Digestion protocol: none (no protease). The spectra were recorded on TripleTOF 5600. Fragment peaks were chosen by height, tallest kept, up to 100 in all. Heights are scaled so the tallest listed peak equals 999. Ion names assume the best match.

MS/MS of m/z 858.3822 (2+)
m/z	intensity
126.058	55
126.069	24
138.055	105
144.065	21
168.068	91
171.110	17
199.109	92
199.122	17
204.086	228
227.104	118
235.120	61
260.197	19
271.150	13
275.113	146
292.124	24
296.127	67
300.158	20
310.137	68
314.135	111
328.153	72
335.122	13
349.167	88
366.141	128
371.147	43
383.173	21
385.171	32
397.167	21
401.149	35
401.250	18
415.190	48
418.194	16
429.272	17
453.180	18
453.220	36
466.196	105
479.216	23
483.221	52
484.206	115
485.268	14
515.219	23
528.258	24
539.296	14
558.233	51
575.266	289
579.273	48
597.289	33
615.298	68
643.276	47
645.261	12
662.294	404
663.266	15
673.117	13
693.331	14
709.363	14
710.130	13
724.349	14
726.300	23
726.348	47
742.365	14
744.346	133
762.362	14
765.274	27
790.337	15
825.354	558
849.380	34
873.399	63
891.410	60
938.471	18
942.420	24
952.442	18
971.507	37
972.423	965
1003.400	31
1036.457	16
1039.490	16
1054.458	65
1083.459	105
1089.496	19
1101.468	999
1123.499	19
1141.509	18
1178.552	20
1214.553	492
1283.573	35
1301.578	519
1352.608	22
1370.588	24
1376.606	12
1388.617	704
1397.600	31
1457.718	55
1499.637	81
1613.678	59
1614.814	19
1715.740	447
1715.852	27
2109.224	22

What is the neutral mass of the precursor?
M = (m/z − 1.00728) × 2 = 1714.750 Da.

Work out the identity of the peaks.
{"y3 +ACR": 349.167, "y5 +PE": 575.266, "y6 +S": 662.294, "y7 +Y": 825.354, "y8 +F": 972.423, "y9 +E": 1101.468, "y10 +L": 1214.553, "y11 +S": 1301.578, "y12 +S": 1388.617, "b2 +TP": 199.109, "b3 +E": 328.153, "b4 +S": 415.190, "b6 +SL": 615.298, "b7 +E": 744.346, "b8 +F": 891.410, "b9 +Y": 1054.458, "b10 +S": 1141.509, "y5-NH3": 558.233, "y6-NH3": 645.261, "y9-H2O": 1083.459, "y11-H2O": 1283.573, "y12-H2O": 1370.588, "y13-H2O": 1499.637, "b3-H2O": 310.137, "b4-H2O": 397.167, "b5-H2O": 484.206, "b6-H2O": 597.289, "b8-H2O": 873.399, "b9-H2O": 1036.457, "b10-H2O": 1123.499, "a2": 171.110, "a3": 300.158, "precursor-H2O++": 849.380, "int(PE)": 227.104, "int(PES-H2O)": 296.127, "int(PES)": 314.135, "int(SPEA)": 385.171, "int(PEAC)": 401.149}

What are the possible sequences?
{"TPESSLEFYSPEACR": "99%"}

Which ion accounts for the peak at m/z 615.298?
m/z 615.298 corresponds to b6, i.e. the first 6 residues (TPESSL), charge 1+.